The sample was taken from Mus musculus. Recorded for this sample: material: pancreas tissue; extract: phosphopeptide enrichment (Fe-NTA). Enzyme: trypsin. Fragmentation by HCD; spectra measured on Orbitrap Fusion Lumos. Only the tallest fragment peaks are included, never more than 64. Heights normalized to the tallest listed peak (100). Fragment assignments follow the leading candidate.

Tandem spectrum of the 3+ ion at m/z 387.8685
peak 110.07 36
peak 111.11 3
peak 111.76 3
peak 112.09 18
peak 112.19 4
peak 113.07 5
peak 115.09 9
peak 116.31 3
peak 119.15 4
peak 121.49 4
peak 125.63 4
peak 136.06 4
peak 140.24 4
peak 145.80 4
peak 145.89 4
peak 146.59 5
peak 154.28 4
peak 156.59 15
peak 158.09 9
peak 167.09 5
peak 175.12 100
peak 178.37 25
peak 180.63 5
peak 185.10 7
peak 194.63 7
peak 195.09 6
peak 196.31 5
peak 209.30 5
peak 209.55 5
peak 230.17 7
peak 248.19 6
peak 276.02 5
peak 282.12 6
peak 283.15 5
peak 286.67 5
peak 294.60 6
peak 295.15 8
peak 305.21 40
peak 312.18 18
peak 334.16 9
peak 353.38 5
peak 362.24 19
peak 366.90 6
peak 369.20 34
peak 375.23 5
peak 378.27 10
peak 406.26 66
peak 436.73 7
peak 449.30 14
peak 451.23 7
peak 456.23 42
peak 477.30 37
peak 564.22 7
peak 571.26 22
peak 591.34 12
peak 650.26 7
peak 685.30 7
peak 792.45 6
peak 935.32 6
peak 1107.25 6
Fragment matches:
mz,ion
175.12,y(1) +R
312.18,y(2) +H
156.59,y(2)^2
369.20,y(3) +G
185.10,y(3)^2
456.23,y(4) +S
571.26,y(5) +D
685.30,y(6) +N
406.26,b(1) +[+304.2071]-T
477.30,b(2) +A
591.34,b(3) +N
158.09,y(1)-NH3
295.15,y(2)-NH3
378.27,a(1)
449.30,a(2)
167.09,int. GH-CO
195.09,int. GH
282.12,int. SGH
110.07,H immonium
112.09,R-NH3 immonium
305.21,cleaved tag
Peptide candidates: {"[+304.2071]-TANDSGHR": "99%"}
Mods: a TMTpro tag on the N-terminus; Monoisotopic mass: 1160.5859 Da; Mass error: -1.9 ppm; Intensity explained: 68%; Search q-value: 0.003; From protein: Transthyretin (Ttr, P07309); Position in protein: 116-123; Protein's organism: Mus musculus; Neutral mass: 1160.584 Da; Order not fixed by the main ion series: none